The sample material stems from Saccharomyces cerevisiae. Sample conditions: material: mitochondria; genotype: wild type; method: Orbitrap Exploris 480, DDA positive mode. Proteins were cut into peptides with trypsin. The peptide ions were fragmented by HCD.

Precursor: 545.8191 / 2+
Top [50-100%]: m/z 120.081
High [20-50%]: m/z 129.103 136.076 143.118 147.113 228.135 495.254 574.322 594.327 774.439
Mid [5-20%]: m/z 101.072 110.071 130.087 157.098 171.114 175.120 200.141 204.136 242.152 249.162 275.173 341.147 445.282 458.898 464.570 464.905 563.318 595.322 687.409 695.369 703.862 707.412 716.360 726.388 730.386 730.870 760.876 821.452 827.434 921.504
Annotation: {"y1 +K": 147.113, "y2 +G": 204.136, "y5 +SGF": 495.254, "y6 +V": 594.327, "y7 +I": 707.412, "y8 +N": 821.452, "b2 +GV": 157.098, "y1-NH3": 130.087, "a2": 129.103, "F immonium": 120.081}
Interpretation: GVINIVSGFGK
Match probability: 99%
Elemental formula: C50H83N13O14; Calculated monoisotopic mass: 1089.6182 Da; Mass error: +4.9 ppm; Intensity explained: 39%; Backbone bonds with an ion: 7 of 10; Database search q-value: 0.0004; Protein's organism: Saccharomyces cerevisiae; Precursor neutral mass: 1089.624 Da; Termini: one end was not made by the enzyme; Order not fixed by the main ion series: G1-V2, S7-F9